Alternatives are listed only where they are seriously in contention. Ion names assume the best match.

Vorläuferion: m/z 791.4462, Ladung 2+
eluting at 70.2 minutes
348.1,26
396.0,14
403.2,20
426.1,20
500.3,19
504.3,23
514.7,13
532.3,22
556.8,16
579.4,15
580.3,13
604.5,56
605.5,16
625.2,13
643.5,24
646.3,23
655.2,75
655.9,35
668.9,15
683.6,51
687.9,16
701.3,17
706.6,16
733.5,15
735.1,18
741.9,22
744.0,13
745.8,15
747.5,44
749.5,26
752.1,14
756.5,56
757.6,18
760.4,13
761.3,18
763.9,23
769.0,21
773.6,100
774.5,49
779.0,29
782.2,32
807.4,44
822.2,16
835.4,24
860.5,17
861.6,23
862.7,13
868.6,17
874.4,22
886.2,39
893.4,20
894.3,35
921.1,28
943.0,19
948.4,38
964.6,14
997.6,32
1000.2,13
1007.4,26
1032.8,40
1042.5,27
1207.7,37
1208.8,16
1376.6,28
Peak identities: 747.5 (y7); 860.5 (y8 +I); 997.6 (y9 +H); 1207.7 (y11 +PI); 604.5 (y11^2); 655.2 (y12^2 +T); 835.4 (b8); 948.4 (b9 +L); 782.2 (precursor-H2O^2); 1208.8 (y11 iso1)
Match: ASDTPIHILTVSSIK, probability 90%
Molecular formula: C70H120N18O23 | Backbone bonds with an ion: 6 of 14 | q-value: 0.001 | Protein: Transcriptional regulatory protein LevR (levR, P23914) | Protein positions: 736-750 | Protein's organism: Bacillus subtilis

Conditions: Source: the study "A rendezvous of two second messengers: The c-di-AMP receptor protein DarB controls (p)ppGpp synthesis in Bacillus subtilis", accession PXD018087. The sample was prepared from Bacillus subtilis subsp. subtilis str. 168. Recorded for this sample: strain: 168; material: affinity pull-down eluate; extract: SDS-PAGE gel band, in-gel trypsin digest. Cleavage enzyme: trypsin. Fragmentation type: CID. Low-resolution MS/MS; allow 0.5 m/z on fragment masses.